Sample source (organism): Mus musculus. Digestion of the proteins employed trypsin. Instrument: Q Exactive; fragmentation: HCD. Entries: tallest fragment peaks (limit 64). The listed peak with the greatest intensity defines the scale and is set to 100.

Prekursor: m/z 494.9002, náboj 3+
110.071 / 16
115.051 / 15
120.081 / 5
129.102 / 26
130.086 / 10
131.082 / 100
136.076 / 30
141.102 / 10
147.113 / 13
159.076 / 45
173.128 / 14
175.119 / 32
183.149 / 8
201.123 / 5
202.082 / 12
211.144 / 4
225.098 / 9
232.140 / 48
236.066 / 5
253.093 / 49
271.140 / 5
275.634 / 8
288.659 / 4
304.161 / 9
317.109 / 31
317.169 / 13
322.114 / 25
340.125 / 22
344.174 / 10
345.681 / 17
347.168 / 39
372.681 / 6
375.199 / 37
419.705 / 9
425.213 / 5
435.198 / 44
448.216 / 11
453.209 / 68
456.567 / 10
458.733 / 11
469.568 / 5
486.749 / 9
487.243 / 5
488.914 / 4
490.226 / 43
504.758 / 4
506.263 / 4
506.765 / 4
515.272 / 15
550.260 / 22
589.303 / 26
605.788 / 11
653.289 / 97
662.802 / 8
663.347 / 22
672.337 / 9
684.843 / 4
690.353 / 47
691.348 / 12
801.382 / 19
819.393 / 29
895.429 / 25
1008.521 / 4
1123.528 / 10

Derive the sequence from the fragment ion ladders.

The precursor m/z of 494.9002 at charge 3+ translates to a neutral mass of 1481.679 Da.

The y-ion series, read from the C-terminus, with a start of 19.018 (water plus a proton):
y1 175.119: +156.101 = R
y2 304.161: +129.042 = E
y3 375.199: +71.038 = A
y4 490.226: +115.027 = D
y5 653.289: +163.063 = Y
y(n) 895.429: +242.140 = a gap consistent with E + L/I, or K + N
y(n) 1008.521: +113.092 = L/I
y(n) 1123.528: +115.007 = D
What remains between the final y ion and the whole peptide (MH+)? 359.16 = an unassigned stretch

The steps fix <gap 359.16>DL<gap 242.140>YDAER, where a mass stands for residues that they leave open. L = Leu or Ile.

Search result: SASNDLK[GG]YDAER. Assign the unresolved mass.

SASN weighs 359.144, for the gap of 359.16.
K[GG] weighs 242.138, for the gap of 242.140.
Its calculated mass is 1481.675 Da, and the precursor gives 1481.679.

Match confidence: 99%
Ion assignments: 131.082 [a2], 136.076 [imm. Y], 159.076 [b2], 175.119 [y1], 304.161 [y2], 317.109 [int. SND], 375.199 [y3], 448.216 [y6²⁺], 490.226 [y4], 504.758 [y7²⁺], 653.289 [y5], 662.802 [y10²⁺], 895.429 [y6], 1008.521 [y7], 1123.528 [y8]